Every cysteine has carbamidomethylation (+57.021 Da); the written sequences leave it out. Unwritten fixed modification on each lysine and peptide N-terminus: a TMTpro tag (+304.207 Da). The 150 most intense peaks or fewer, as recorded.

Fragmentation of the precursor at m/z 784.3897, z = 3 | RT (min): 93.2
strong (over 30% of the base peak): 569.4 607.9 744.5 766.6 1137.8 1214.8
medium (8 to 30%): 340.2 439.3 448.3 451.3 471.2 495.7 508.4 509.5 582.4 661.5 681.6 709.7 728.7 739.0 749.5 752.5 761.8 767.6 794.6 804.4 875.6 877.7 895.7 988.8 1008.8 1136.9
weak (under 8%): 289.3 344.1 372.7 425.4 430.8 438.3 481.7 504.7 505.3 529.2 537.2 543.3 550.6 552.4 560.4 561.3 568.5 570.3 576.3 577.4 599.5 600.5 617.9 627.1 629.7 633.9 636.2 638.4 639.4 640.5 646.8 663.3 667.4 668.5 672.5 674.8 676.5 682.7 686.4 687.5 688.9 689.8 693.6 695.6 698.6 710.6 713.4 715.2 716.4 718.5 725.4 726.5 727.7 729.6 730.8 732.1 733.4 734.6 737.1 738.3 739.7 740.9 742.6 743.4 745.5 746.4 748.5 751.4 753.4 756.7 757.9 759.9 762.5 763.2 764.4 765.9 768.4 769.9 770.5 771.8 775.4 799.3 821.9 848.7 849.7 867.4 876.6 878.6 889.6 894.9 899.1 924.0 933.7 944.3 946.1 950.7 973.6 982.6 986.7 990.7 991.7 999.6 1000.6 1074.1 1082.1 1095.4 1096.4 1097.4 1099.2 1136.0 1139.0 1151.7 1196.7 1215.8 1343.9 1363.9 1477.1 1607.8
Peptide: DM(+15.99)NLTLEPEIMPAATDNR - 99%
Mods: oxidation on M2
Chemical formula: C92[13C]7H164N24[15N]2O35S2
Monoisotopic mass: 2350.1469 Da
Intensity explained: 45%
Bond coverage: 9 of 17
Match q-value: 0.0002
Species: Homo sapiens
Fragment matches: 1137.8 is b7 | 744.5 is y7 | 607.9 is y11²⁺ | 1214.8 is y11 | 569.4 is b7²⁺ or b12³⁺ | 766.6 is a4 | 875.6 is y8 | 739.0 is b10²⁺ | 794.6 is b4 | 1008.8 is b6 | 895.7 is b5 | 877.7 is b5-H2O | 988.8 is y9 | 681.6 is b3 | 745.5 is y7+i | 1343.9 is y12 | 1215.8 is y11+i | 990.7 is b6-H2O | 878.6 is b5-H2O+i | 289.3 is y2 | 876.6 is y8+i | 1363.9 is b9

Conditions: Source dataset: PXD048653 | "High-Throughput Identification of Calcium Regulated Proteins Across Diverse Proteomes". Origin (species): Homo sapiens. Conditions of this sample: strain: HEK293T; material: cell lysate, soluble fraction after heating; treatment: thermal gradient 42-62 °C (PISA). The sample was digested using trypsin. Fragment spectra were generated by CID and measured on Orbitrap Eclipse. Expect fragment mass errors of up to 0.5 m/z.